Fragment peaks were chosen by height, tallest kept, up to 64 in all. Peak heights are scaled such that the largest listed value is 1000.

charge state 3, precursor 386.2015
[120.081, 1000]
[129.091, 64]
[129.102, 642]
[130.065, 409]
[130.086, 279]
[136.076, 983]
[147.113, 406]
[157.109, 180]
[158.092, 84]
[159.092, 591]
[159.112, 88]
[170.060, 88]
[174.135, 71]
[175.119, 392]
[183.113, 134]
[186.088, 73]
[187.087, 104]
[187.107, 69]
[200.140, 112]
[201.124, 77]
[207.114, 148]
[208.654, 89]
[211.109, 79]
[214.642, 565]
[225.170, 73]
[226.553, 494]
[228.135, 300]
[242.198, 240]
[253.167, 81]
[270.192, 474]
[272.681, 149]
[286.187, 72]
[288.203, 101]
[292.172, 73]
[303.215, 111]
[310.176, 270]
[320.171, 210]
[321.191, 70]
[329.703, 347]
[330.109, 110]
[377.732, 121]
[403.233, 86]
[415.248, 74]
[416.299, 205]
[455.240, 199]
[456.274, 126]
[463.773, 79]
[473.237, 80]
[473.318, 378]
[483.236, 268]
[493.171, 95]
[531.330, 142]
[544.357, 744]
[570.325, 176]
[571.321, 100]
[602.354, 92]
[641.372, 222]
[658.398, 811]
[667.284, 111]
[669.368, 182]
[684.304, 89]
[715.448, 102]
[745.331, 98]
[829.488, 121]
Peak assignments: 147.113 (y_1) | 310.176 (y_2) | 473.237 (y_3) | 270.192 (b_2) | 456.274 (b_3) | 570.325 (b_4) | 129.102 (y_1-H2O) | 130.086 (y_1-NH3) | 684.304 (y_5-NH3) | 253.167 (b_2-NH3) | 242.198 (a_2) | 136.076 (imm(Y)) | 159.092 (imm(W))
Candidate: RLWNNYYK
Probability: 0.99
Alternative assignments: none
Modifications: none; Formula: C55H77N15O13; Calculated monoisotopic mass: 1155.5825 Da; Error: +0.1 ppm; Explained intensity: 30%; Bonds covered: 6 of 7; Taxon: Fervidobacterium pennivorans; Order taken from the database: R1-L2

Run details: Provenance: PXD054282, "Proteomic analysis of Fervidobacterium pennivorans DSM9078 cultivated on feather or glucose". Sampled organism(s): Fervidobacterium pennivorans DSM 9078. Experimental condition: strain: DSM 9078; genome: CP003260. The protein sample was treated with trypsin for digestion. The instrument used was Orbitrap Exploris 480.